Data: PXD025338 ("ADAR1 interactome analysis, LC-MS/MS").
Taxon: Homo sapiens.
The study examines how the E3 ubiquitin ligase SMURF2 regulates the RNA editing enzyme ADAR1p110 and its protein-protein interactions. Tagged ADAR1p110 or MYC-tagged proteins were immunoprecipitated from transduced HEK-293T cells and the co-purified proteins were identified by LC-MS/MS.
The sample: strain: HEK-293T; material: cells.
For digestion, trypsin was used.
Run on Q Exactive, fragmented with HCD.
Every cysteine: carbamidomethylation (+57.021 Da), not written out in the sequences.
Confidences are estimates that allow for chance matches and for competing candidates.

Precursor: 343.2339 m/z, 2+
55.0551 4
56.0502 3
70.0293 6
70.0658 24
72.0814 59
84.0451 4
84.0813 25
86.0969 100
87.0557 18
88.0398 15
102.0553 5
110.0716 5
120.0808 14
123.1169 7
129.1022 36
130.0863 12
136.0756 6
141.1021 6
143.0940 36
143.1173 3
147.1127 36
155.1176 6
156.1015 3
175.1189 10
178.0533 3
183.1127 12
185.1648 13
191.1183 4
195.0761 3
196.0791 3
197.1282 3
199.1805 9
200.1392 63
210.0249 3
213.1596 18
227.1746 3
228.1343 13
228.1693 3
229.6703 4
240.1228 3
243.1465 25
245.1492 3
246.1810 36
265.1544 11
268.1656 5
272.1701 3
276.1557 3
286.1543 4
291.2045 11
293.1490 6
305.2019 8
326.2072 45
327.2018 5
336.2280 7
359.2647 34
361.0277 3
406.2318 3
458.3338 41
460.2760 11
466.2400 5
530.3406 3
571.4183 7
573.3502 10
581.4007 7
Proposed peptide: GGLVVLK
Conf.: 65%
Not ruled out: GGLVLVK, probability 15%; anything else, probability 20%
The peaks leave doubt about the order of one residue pair.
Neutral mass: 684.453 Da
Marked peaks for the leading candidate: 72.0814 imm V; 84.0813 imm K-NH3; 86.0969 imm L/I; 87.0557 a(2); 129.1022 y(1)-H2O; 130.0863 y(1)-NH3; 147.1127 y(1); 185.1648 int. LV-CO; 200.1392 a(3); 213.1596 int. LV; 228.1343 b(3); 229.6703 y(4)(2+); 327.2018 b(4); 359.2647 y(3); 458.3338 y(4); 571.4183 y(5)